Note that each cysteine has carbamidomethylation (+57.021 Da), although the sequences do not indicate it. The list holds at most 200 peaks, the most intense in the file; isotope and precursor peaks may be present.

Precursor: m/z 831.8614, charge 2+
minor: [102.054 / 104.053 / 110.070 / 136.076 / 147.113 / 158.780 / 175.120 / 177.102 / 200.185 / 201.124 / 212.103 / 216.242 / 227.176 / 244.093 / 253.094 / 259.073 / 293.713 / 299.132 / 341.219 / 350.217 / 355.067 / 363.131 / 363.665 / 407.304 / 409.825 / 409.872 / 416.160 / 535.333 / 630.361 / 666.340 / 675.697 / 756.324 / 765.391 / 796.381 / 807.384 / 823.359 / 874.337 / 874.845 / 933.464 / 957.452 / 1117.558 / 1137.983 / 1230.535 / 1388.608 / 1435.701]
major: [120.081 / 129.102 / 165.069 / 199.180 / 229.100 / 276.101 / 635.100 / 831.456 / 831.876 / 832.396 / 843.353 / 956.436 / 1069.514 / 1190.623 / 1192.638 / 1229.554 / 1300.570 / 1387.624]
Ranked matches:
1) M[Oxidation]QSACLLSDMESFK, high, 99%
Elemental formula: C68H111N17O25S3; Bonds covered: 8 of 13; From protein: Rab3 GTPase-activating protein catalytic subunit (RAB3GAP1, Q15042); Precursor neutral mass: 1661.708 Da; Order not shown by the fragments: M1-Q2, D9-F13
Fragment ions:
y1 147.113
y6 756.324
y7 843.353
y8 956.436
y9 1069.514
y10 1229.554
y11 1300.570
y12 1387.624
b2 276.101
b3 363.131
y1-H2O 129.102
b2-CH4SO 212.103
b2-NH3 259.073
b3-CH4SO 299.132
b4-H2O 416.160
precursor-NH3²⁺ 823.359
int. LL-CO 199.180
int. LS 201.124
int. LL 227.176
E immonium 102.054
M immonium 104.053
F immonium 120.081
int. LL-CO isotope 200.185

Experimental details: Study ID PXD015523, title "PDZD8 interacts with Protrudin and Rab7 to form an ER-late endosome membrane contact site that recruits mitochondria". The biological material was derived from Homo sapiens. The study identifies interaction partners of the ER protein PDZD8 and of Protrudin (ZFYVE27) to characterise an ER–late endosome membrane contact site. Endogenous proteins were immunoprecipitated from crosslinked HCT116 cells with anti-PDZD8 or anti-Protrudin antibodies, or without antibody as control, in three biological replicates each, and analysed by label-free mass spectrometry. The sample: strain: HCT116; material: cells; treatment: DSP crosslinking; extract: immunoprecipitation, on-bead tryptic digest. Proteolytic enzyme: trypsin. MS instrument: Q Exactive Plus. Where isotope peaks gave a fragment's charge, it was converted to its singly charged m/z.